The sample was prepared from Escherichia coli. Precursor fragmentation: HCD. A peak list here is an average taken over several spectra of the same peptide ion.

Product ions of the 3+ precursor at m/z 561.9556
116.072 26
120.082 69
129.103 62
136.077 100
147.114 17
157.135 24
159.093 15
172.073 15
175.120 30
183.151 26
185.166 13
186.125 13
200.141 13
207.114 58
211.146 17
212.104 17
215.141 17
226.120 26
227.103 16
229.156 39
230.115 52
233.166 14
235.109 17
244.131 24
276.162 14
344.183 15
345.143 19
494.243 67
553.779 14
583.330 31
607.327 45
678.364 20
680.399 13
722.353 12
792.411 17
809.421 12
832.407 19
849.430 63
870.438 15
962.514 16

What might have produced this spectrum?
AYYGGPLIGNALSTMR
Confidence: high

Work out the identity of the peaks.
{"imm. Y": 136.077, "y4": 494.243, "y8": 849.430, "a2": 207.114, "y5": 607.327, "y1": 175.120, "int. PL-CO": 183.151, "y6": 678.364, "y8-NH3": 832.407, "b2": 235.109, "y7": 792.411, "int. GGP": 212.104, "int. PL": 211.146, "y9": 962.514, "int. GN": 172.073, "b7": 722.353}

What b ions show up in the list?
b2 and b7.

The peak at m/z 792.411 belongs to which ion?
m/z 792.411 corresponds to y7, i.e. the last 7 residues (NALSTMR), charge 1+.

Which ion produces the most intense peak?
m/z 136.077: imm. Y, the immonium ion of tyrosine.

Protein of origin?
Trk system potassium uptake protein TrkA (trkA, P0AGI8), residues 160 to 175.